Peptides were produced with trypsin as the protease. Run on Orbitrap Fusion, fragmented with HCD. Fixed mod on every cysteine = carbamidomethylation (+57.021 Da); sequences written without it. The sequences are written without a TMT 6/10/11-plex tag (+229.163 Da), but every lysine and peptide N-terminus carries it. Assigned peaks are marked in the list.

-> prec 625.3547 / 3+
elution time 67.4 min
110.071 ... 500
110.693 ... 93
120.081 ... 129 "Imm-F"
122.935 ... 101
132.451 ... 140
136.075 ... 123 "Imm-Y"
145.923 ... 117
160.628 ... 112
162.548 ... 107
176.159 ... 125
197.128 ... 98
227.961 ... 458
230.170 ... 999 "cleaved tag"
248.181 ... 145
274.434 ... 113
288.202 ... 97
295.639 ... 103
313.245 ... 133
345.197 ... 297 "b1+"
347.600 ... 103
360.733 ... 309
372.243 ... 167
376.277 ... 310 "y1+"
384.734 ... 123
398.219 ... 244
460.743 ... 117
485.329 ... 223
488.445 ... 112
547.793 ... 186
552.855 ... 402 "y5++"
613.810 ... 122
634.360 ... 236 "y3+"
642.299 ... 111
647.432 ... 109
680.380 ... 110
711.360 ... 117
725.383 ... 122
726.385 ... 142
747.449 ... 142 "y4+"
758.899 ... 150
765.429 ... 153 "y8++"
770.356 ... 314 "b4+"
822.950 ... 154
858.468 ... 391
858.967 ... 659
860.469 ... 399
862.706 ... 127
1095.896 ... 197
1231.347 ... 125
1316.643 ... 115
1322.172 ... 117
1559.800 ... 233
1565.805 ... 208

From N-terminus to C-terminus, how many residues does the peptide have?
Number of residues: 9.

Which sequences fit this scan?
- DFYDKLEEK	0.98